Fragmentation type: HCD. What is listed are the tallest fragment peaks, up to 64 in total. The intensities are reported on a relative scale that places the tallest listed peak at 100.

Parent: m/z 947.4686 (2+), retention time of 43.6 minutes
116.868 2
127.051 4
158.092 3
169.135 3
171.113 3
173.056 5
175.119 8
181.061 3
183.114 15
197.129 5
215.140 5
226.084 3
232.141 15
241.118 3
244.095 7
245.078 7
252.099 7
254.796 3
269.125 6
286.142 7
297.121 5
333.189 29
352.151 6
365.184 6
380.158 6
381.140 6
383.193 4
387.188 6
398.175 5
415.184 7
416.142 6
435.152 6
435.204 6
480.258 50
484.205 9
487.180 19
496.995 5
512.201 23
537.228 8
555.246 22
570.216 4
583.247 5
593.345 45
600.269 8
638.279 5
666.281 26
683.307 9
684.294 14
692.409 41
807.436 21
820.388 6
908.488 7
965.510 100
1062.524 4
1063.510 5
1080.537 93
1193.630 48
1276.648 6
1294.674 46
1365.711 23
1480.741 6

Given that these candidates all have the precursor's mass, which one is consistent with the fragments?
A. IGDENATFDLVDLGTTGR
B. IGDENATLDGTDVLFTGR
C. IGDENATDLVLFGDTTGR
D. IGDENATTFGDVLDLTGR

B
Totals of matched b and y ions: 10 for A, 17 for B, 11 for C and 10 for D.

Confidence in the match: 0.99
Peak labels:
* 965.510 = y9
* 1080.537 = y10
* 480.258 = y4
* 1193.630 = y11
* 1294.674 = y12
* 593.345 = y5
* 692.409 = y6
* 333.189 = y3
* 1365.711 = y13
* 512.201 = b5-NH3
* 807.436 = y7
* 232.141 = y2
* 684.294 = b7-NH3
* 683.307 = b7-H2O
* 600.269 = b6
* 175.119 = y1
* 244.095 = EN internal
* 286.142 = b3
* 415.184 = b4
* 245.078 = DE internal
* 908.488 = y8
* 416.142 = GDEN internal
* 1276.648 = y12-H2O
* 387.188 = a4
* 173.056 = GD internal
* 583.247 = b6-NH3
* 215.140 = TL internal
* 197.129 = TL-H2O internal
* 1063.510 = y10-NH3
* 1062.524 = y10-H2O
* 226.084 = EN-H2O internal
* 158.092 = y1-NH3
* 171.113 = b2